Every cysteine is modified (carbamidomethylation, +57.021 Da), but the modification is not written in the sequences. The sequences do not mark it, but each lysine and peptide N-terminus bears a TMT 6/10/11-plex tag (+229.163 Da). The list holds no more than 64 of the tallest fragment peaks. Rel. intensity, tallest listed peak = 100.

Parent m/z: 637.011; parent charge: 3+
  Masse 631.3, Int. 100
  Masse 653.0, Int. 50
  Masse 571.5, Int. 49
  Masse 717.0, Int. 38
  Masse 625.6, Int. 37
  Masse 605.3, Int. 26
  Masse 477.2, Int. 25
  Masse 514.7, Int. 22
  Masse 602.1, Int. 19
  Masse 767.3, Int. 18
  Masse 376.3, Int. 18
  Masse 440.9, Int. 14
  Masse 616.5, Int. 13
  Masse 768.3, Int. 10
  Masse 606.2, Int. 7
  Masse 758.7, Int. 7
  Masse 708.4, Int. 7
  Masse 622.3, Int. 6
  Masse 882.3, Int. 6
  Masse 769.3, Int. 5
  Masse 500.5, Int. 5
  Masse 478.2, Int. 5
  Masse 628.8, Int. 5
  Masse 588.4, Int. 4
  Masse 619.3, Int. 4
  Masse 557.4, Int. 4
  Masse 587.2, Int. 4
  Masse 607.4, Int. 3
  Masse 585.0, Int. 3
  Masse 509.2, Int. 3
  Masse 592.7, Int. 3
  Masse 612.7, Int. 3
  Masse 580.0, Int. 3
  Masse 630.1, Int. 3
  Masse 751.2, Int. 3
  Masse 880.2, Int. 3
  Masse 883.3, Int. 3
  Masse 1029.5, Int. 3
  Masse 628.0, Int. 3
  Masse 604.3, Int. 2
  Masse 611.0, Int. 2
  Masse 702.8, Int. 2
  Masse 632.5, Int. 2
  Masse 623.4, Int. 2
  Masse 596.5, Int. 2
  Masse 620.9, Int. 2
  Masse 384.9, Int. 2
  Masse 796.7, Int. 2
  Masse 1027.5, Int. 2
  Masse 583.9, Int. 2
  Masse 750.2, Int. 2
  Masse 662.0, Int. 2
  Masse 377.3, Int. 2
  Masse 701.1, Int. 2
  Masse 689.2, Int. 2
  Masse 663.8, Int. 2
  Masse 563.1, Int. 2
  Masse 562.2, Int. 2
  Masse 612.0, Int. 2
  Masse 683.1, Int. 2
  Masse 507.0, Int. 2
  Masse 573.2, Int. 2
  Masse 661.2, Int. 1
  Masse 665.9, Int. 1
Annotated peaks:
477.2: y_2+
605.3: y_3+
882.3: y_5+
1029.5: y_6+
509.2: b_3+
622.3: b_4+
440.9: b_6++
1027.5: b_7+
514.7: b_7++
571.5: b_8++
653.0: b_9++
717.0: b_10++
767.3: b_11++
604.3: b_4-H2O+
376.3: b_5++ or y_1+
478.2: y_2+ iso1
606.2: y_3+ iso1
623.4: b_4+ iso1
883.3: y_5+ iso1
Rank 1: AAHLEEFNYQTK (99%)
Cleavages seen: 8 of 11 | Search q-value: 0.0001 | Taxon: Mus musculus | Observed mass: 1908.011 Da

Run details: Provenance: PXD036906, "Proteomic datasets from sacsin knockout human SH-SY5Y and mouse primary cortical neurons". Sample organism: Mus musculus. Digestion enzyme: trypsin. Ion dissociation was performed by CID. The fragment scans are low resolution (about ±0.5 m/z).